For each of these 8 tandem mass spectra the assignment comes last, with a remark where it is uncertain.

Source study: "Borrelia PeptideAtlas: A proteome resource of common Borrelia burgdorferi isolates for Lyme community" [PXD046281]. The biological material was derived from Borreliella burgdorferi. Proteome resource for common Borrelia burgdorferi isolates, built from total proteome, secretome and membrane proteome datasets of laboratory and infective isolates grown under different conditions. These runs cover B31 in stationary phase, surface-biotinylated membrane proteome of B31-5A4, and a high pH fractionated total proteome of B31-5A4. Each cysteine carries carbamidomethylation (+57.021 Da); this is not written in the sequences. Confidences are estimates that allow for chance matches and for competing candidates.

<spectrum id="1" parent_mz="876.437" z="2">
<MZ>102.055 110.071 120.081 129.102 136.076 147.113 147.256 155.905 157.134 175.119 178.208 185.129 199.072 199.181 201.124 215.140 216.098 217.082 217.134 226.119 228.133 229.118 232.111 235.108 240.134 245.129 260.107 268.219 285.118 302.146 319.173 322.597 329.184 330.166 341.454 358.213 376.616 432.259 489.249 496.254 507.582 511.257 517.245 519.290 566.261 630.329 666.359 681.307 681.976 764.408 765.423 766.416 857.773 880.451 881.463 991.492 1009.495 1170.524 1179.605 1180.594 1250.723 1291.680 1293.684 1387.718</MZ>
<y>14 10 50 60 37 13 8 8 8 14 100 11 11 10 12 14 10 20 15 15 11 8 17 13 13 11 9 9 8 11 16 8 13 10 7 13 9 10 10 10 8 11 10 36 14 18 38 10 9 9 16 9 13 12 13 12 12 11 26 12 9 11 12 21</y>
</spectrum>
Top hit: not identified

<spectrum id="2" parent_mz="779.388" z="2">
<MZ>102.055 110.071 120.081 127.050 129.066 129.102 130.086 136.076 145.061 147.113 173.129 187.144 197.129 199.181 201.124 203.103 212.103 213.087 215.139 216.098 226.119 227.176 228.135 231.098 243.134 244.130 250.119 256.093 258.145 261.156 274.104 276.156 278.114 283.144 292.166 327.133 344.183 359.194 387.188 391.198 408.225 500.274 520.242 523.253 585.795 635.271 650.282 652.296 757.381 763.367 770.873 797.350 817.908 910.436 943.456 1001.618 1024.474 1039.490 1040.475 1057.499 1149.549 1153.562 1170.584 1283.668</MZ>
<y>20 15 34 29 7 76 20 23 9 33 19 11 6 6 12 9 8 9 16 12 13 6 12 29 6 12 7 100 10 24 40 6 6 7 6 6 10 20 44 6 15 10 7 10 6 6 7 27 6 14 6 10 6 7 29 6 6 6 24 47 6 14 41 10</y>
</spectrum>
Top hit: [Acetyl]-TEILNYKEDFNK with an M+2 precursor (99%)
Molecular formula: C70H106N16O24 | Bond coverage: 9 of 11
Fragment annotation:
m/z 102.055: Imm-E
m/z 120.081: Imm-F
m/z 129.102: y1-H2O
m/z 130.086: y1-NH3
m/z 136.076: Imm-Y
m/z 147.113: y1
m/z 244.130: y2-NH3
m/z 261.156: y2
m/z 391.198: y3-NH3
m/z 408.225: y3
m/z 520.242: y8-H2O²⁺
m/z 523.253: y4
m/z 585.795: y9²⁺
m/z 635.271: y5-NH3
m/z 652.296: y5
m/z 763.367: y6-NH3
m/z 943.456: y7
m/z 1039.490: y8-H2O
m/z 1040.475: y8-NH3
m/z 1057.499: y8
m/z 1153.562: y9-NH3
m/z 1170.584: y9
m/z 1283.668: y10

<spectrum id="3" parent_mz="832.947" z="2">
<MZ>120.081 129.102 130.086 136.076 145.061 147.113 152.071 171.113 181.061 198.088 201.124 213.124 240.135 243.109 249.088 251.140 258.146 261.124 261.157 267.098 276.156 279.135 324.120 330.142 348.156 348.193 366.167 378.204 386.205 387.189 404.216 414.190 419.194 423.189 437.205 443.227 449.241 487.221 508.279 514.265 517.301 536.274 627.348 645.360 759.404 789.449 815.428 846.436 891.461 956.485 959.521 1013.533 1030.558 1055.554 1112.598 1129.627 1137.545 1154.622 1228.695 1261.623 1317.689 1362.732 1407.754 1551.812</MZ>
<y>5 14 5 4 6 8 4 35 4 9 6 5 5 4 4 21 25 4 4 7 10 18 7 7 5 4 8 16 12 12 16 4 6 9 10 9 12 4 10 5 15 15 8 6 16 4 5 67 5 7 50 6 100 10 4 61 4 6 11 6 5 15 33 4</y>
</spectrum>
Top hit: no peptide assigned

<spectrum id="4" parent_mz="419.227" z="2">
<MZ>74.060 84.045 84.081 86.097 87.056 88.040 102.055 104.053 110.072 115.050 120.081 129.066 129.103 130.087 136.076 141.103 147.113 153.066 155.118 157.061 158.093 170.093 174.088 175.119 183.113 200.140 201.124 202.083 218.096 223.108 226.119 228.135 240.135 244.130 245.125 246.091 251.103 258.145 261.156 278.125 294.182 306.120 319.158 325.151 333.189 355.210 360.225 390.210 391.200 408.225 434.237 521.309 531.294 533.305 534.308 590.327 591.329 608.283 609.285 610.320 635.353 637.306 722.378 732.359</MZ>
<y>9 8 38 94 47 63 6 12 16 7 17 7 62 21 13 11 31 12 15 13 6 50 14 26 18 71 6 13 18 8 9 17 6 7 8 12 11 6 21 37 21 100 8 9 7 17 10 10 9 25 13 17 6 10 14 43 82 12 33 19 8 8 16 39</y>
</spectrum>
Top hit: no confident match

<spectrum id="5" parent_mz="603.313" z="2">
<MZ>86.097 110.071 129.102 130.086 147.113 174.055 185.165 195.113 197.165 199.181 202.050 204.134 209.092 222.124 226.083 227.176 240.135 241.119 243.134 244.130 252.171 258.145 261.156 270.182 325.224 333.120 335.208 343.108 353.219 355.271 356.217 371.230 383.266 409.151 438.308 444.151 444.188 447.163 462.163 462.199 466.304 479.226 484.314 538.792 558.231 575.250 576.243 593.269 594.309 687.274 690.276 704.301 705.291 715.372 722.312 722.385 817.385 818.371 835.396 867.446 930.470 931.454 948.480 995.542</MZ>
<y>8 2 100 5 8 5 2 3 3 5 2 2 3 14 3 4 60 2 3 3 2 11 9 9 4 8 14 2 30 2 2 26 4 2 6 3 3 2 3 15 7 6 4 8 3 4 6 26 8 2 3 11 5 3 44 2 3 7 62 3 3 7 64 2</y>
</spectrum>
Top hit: unknown

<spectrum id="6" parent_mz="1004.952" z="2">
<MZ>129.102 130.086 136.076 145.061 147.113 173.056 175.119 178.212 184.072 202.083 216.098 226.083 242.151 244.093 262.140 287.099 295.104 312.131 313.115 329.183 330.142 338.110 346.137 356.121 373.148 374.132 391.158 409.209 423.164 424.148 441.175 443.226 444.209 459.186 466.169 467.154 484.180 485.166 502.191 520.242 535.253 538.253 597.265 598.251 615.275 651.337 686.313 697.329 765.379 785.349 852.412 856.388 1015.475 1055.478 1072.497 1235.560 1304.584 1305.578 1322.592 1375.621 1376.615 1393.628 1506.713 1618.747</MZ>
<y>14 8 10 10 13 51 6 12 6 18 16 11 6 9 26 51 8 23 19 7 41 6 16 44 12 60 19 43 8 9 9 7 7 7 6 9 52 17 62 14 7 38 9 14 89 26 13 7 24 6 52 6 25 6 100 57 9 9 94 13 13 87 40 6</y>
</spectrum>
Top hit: no confident match

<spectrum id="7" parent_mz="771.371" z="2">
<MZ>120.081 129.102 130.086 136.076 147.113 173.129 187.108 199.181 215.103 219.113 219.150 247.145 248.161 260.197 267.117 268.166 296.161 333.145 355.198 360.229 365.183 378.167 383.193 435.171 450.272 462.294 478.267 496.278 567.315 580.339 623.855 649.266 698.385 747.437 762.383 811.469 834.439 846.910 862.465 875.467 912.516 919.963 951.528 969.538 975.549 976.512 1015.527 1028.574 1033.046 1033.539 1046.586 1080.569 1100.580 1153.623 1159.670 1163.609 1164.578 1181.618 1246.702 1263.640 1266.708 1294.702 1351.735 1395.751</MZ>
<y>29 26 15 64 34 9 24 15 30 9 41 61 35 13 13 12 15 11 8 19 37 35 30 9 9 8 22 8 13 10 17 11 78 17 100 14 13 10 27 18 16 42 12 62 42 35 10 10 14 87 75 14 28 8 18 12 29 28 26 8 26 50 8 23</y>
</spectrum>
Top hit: DVYMGTIPLM[Oxidation]TER (99%)
Molecular formula: C66H108N16O22S2 | Bond coverage: 6 of 12
Fragment annotation:
m/z 136.076: Imm-Y
m/z 187.108: a2
m/z 215.103: b2
m/z 378.167: b3
m/z 649.266: b6-H2O
m/z 698.385: y6-CH4SO
m/z 762.383: y6
m/z 811.469: y7-CH4SO
m/z 875.467: y7
m/z 912.516: y8-CH4SO
m/z 969.538: y9-CH4SO
m/z 976.512: y8
m/z 1015.527: y9-H2O
m/z 1033.539: y9
m/z 1100.580: y10-CH4SO
m/z 1164.578: y10
m/z 1263.640: y11-CH4SO

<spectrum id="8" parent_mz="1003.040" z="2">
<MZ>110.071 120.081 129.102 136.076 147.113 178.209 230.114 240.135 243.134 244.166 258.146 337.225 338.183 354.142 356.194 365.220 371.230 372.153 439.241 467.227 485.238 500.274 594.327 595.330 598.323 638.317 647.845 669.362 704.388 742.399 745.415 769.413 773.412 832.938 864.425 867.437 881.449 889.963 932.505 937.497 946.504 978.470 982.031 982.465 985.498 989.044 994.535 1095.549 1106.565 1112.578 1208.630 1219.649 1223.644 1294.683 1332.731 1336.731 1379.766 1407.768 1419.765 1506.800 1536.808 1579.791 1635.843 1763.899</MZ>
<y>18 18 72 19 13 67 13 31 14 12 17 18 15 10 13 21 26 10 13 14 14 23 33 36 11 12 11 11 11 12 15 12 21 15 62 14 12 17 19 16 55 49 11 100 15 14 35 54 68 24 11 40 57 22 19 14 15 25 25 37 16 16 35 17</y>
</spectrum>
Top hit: [Acetyl]-TLLESSLIKNPSNVEYR (99%)
Molecular formula: C88H145N23O30 | Bond coverage: 10 of 16
Fragment annotation:
m/z 136.076: Imm-Y
m/z 338.183: y2
m/z 467.227: y3
m/z 864.425: y7
m/z 978.470: y8
m/z 1106.565: y9
m/z 1219.649: y10
m/z 1332.731: y11
m/z 1419.765: y12
m/z 1506.800: y13
m/z 1635.843: y14